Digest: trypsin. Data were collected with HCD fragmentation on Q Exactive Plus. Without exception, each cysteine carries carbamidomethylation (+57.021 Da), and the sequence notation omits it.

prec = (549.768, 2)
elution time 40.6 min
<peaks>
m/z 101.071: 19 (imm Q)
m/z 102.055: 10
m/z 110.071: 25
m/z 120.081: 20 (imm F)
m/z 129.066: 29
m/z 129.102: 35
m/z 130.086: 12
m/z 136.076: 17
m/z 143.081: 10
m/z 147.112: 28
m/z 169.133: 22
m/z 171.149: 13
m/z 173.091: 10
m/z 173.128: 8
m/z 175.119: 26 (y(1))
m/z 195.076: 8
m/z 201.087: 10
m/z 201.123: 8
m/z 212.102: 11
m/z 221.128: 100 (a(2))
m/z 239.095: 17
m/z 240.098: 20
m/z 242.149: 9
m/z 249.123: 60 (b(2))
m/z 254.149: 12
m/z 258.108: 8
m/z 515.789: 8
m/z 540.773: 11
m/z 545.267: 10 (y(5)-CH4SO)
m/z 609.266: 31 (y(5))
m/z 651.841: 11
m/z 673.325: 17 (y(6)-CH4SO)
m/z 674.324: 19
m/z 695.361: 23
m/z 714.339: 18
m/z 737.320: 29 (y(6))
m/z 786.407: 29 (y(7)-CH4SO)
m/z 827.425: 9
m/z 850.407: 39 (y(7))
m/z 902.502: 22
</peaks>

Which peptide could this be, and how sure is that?
TFLQTM[+15.9949]ADR, confident

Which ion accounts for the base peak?
The ion at m/z 221.128 is a(2), corresponding to the first 2 residues (TF), charge 1+, minus CO.

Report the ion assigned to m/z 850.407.
The peak at m/z 850.407 comes from y(7), that is, the last 7 residues (LQTMADR), charge 1+.

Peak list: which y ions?
y1, y5, y6 and y7.

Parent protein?
GIY-YIG domain-containing protein (AXG93_4295s1590, A0A176WC33), residues 218 to 226.